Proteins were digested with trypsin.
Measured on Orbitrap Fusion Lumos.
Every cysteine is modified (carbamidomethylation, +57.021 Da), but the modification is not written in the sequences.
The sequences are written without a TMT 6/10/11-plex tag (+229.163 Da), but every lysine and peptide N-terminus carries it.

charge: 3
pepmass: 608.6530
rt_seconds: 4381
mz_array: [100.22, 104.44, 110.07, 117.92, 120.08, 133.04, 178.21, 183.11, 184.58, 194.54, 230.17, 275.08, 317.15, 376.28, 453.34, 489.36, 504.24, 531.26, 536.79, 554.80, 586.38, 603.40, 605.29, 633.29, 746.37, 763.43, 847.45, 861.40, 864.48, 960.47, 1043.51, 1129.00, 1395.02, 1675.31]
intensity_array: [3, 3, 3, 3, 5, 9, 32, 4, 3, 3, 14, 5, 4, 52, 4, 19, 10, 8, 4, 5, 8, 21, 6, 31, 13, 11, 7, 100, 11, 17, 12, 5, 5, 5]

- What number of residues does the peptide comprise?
  It has 11 residues.

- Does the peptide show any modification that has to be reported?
  No, there is none to report.

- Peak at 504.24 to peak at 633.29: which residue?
  A gap of 129.05 fits glutamate (E), residue mass 129.04.

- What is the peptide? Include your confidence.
  NCELDVTCNIK
Assignment confidence: almost certain

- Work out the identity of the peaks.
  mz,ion
861.40,b5
376.28,y1
633.29,b3
603.40,y3
489.36,y2
960.47,b6
230.17,cleaved tag
746.37,b4
1043.51,b7-H2O
763.43,y4
864.48,y5
504.24,b2
133.04,imm(C(cam))
586.38,y3-NH3
847.45,y5-NH3
605.29,a3
275.08,CN internal

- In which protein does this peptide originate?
  Coagulation factor IX (F9, Q6SA95), residues 127 to 137.

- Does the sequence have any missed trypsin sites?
  No missed cleavages.